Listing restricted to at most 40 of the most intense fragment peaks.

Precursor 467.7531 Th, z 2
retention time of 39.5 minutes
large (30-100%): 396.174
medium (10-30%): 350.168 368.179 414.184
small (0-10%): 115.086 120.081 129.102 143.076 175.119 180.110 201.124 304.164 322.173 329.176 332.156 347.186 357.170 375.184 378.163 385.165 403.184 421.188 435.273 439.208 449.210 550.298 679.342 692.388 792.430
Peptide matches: {"AALEN(deam)FLR": 0.90}
Mass error: -0.4 ppm; Bonds covered: 5 of 7; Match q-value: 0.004
Annotated peaks:
  175.119 y1
  435.273 y3
  550.298 y4
  679.342 y5
  792.430 y6
  115.086 a2
  120.081 imm. F

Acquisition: Digestion enzyme: trypsin.